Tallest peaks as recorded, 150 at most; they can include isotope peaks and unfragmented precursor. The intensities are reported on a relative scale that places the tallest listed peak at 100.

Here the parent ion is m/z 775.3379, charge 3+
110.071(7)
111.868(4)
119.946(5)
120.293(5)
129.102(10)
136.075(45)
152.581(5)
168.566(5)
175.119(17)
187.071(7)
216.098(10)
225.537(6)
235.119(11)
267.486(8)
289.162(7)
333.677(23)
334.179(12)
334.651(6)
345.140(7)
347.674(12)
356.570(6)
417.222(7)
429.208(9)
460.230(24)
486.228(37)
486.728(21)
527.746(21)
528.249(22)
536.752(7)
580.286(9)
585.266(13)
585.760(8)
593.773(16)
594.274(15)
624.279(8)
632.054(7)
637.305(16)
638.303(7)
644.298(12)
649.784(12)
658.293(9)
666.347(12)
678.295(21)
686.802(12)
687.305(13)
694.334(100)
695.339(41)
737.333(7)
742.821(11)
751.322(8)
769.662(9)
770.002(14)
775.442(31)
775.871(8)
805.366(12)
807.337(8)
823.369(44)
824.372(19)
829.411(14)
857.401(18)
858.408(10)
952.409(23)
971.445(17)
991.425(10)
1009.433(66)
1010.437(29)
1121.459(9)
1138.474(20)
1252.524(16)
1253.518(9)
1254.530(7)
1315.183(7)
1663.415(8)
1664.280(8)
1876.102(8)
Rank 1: (+26)-GGYRPHYNTNEGEEGGYQNR (85%)
Modifications: an acetaldehyde adduct on the N-terminus
Precursor error: -3.6 ppm
Matched intensity: 82%
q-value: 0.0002
Measured neutral mass: 2322.992 Da
Labelled peaks: 110.071 imm(H), 136.075 imm(Y), 175.119 y1, 187.071 int(EG), 216.098 int(NT), 235.119 int(PH), 289.162 y2, 345.140 int(TNE), 347.674 b6(2+), 417.222 y3, 429.208 b7(2+), 460.230 b4, 486.228 b8(2+), 486.728 b8(2+) 13C, 527.746 b9-H2O(2+), 528.249 b9-H2O(2+) 13C, 536.752 b9(2+), 580.286 y4, 585.266 b10-NH3(2+), 593.773 b10(2+), 594.274 b10(2+) 13C, 637.305 y5, 638.303 y5 13C, 649.784 b11-NH3(2+), 658.293 b11(2+), 666.347 a6, 678.295 b12-NH3(2+), 686.802 b12(2+), 687.305 b12(2+) 13C, 694.334 b6, 695.339 b6 13C, 742.821 b13-NH3(2+), 751.322 b13(2+), 769.662 parent-NH3(3+), 770.002 parent-NH3(3+) 13C, 805.366 y7-H2O, 807.337 b14-NH3(2+), 823.369 y7, 824.372 y7 13C, 829.411 a7, 857.401 b7, 858.408 b7 13C, 952.409 y8, 971.445 b8, 991.425 y9-H2O, 1009.433 y9, 1010.437 y9 13C, 1121.459 y10-NH3, 1138.474 y10, 1252.524 y11, 1253.518 y11 13C, 1254.530 y11 13C2

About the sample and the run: Species: Prevotella intermedia ATCC 25611 = DSM 20706. Proteins were cut into peptides with trypsin. Spectra were acquired on Orbitrap Fusion Lumos.